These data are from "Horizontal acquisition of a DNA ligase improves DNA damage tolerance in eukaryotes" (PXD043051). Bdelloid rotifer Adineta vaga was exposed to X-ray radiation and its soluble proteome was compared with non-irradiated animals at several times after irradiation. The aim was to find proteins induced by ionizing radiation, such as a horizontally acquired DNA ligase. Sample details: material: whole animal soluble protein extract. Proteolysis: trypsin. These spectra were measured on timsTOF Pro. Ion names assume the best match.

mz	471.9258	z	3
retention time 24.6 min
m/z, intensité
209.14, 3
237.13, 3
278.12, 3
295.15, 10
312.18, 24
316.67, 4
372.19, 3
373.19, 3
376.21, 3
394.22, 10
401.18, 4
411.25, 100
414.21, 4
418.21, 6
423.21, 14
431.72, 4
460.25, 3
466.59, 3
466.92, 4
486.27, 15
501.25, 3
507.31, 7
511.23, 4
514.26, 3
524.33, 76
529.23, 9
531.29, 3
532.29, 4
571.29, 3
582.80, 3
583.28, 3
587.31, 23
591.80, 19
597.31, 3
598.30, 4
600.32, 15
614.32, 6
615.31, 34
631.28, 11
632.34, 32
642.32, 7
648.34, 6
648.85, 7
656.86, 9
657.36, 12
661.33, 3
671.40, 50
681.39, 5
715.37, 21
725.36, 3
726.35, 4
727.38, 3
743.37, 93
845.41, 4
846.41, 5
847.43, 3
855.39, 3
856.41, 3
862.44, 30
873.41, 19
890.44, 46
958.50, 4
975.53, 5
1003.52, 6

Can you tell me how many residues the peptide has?
The peptide is 11 residues long.

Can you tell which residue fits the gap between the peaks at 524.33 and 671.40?
Between the peaks lies a gap of 147.07, matching phenylalanine (F), for which the residue mass is 147.07.

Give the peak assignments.
411.25 y3, 743.37 b6, 524.33 y4, 671.40 y5, 890.44 b7, 615.31 b5, 862.44 a7, 312.18 y2, 587.31 a5, 715.37 a6, 873.41 b7-NH3, 591.80 y9-NH3++, 486.27 b4, 600.32 y9++, 657.36 y10++ isotope, 394.22 y3-NH3, 295.15 y2-NH3, 656.86 y10++, 529.23 internal RDEQ, 507.31 y4-NH3, 648.85 y10-NH3++ isotope, 648.34 y10-NH3++, 1003.52 b8, 975.53 a8, 401.18 internal RDE, 726.35 b6-NH3, 209.14 internal VH-CO, 372.19 b6++, 597.31 b5-H2O, 514.26 internal IRDE, 725.36 b6-H2O, 237.13 internal VH

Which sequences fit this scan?
* TIRDEQFIVHR (0.99)

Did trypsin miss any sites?
The peptide has 1, after R3.

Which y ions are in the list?
y2, y3, y4, y5, y9 and y10.

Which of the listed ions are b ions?
b4, b5, b6, b7 and b8.

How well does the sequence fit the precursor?
Using the theoretical m/z of 471.9248, one obtains an error of +2.2 ppm.